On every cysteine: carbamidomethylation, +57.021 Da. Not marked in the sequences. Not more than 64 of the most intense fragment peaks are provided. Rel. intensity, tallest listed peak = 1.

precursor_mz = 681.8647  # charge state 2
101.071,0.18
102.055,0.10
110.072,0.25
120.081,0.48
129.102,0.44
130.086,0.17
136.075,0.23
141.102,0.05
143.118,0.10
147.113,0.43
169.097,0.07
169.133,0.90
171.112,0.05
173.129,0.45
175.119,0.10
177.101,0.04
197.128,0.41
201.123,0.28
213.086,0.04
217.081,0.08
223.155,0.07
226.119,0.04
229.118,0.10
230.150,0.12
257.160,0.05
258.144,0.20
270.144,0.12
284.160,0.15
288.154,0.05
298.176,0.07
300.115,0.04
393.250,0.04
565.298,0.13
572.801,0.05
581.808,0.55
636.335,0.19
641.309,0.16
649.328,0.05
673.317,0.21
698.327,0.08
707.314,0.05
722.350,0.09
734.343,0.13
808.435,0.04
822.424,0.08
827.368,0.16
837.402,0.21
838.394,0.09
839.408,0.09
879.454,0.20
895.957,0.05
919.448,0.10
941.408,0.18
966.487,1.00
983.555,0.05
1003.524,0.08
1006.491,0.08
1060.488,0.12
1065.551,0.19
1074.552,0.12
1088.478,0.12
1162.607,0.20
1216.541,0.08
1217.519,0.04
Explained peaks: 147.113 y1, 393.250 y3, 565.298 y5, 636.335 y6, 879.454 y9, 966.487 y10, 1065.551 y11, 1162.607 y12, 581.808 y12 2+, 201.123 b2, 298.176 b3, 129.102 y1-H2O, 130.086 y1-NH3, 572.801 y12-H2O 2+, 173.129 a2, 143.118 internal-VA-CO, 169.133 internal-PV-CO, 171.112 internal-VA, 197.128 internal-PV, 258.144 internal-SVA, 284.160 internal-PVS, 120.081 Imm-F
First choice: SLPVSGSVAGDFVK
Confidence: high
Could also be: -
Molecular formula: C61H99N15O20 | Calculated monoisotopic mass: 1361.7191 Da | Mass error: -3.1 ppm | Protein: Serine/threonine-protein kinase WNK2 (WNK2, Q9Y3S1) | Species: Homo sapiens | Measured neutral mass: 1361.715 Da | Order not fixed by the main ion series: S1-L2, G6-V8, G10-D11, F12-V13

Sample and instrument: organism=Homo sapiens. The sample: run type: fraction series; strain: Hep3B; material: cells; health: hepatocellular carcinoma; method: Q Exactive, data-dependent LC-MS/MS; fraction: fraction 6. Peptide fragmentation: HCD.